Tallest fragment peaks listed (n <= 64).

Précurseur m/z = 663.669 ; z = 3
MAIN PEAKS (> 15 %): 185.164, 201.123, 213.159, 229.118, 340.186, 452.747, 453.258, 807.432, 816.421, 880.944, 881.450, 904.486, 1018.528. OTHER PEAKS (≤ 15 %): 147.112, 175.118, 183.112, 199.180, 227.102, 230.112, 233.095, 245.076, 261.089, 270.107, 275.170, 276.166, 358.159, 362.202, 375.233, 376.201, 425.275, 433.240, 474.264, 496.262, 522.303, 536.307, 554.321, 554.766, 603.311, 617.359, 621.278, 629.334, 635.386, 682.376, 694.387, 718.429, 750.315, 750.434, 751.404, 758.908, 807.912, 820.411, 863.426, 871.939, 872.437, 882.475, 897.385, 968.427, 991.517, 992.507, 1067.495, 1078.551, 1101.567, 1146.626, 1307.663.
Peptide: DLEDELQKHYTAIASGAK (prob. 99%)
Elemental formula: C86H137N23O31
Calculated mass: 1987.9851 Da
Bonds covered: 12 of 17
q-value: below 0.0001
Protein's organism: Pseudomonas aeruginosa
Stretches of unproven order: D1-L2, L6-Q7, Y10-T11, A12-I13, G16-A17
Marked peaks: a2 at 201.123; y16(2+)+i at 881.450; y16(2+) at 880.944; b2 at 229.118; y15(2+) at 816.421; y10 at 1018.528; y16-H2O(2+)+i at 872.437; y16-H2O(2+) at 871.939; y14(2+) at 758.908; y13(2+) at 694.387; y5 at 433.240; b3 at 358.159; y7 at 617.359; y4 at 362.202; y1 at 147.112; y12-NH3(2+) at 629.334; y15-NH3(2+) at 807.912; y3 at 275.170; y11 at 1146.626; b9(2+) at 554.766

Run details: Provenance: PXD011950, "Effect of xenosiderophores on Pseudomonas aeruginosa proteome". Organism: Pseudomonas aeruginosa PAO1. Sample details: strain: PAO1; material: cell lysate; medium: iron-starvation medium. The proteins underwent trypsin digestion. The mass spectrometer used for acquisition was Q Exactive.